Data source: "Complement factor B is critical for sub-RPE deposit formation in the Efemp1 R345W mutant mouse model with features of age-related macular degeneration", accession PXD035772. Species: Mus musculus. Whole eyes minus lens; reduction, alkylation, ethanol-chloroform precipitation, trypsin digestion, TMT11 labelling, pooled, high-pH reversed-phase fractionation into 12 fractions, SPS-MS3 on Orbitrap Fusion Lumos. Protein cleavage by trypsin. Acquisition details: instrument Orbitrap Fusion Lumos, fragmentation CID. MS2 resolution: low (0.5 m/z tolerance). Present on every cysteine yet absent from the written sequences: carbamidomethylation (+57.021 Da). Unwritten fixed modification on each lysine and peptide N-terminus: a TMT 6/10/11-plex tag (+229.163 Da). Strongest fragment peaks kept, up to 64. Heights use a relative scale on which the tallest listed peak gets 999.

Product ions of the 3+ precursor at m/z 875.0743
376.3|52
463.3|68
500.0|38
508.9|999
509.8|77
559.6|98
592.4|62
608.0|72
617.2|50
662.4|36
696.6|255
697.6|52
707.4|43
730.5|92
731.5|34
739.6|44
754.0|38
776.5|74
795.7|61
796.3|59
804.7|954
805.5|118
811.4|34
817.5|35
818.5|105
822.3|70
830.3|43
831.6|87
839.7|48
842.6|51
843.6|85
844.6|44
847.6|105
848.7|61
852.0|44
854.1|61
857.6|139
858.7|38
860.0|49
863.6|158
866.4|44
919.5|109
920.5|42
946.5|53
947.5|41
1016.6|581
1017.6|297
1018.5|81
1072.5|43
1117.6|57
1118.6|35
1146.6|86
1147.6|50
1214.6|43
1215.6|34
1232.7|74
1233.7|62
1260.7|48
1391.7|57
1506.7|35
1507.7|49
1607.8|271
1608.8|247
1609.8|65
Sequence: GNSELSEAENMDTPPDDESK
Reliability: 99%
Modifications: only the fixed ones | Formula: C101[13C]8H173N25[15N]2O45S | Mass error: +0.1 ppm | Matched intensity: 66% | Backbone bonds with an ion: 13 of 19 | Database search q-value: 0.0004 | Protein: Interleukin enhancer-binding factor 3 (Ilf3, Q9Z1X4) | Location: 55-74 | Taxon: Mus musculus | Order not shown by the fragments: G1-S6, A8-E9
Peak assignments:
508.9 y7++
804.7 b13++
1016.6 y7+
1607.8 b13+
696.6 b11++
1608.8 b13+ iso1
919.5 y6+
559.6 y8++
730.5 b5+ or y11-H2O++
1146.6 b9+
1232.7 y9+
822.3 y5+
463.3 y2+
592.4 y3+
1233.7 y9+ iso1
1117.6 y8+
1391.7 b11+
946.5 b7+
376.3 y1+
1147.6 b9+ iso1
1260.7 b10+
839.7 y13++
739.6 y11++
1214.6 y9-H2O+
707.4 y4+
920.5 y6+ iso1
754.0 b12++
1118.6 y8+ iso1
1506.7 b12+
817.5 b6+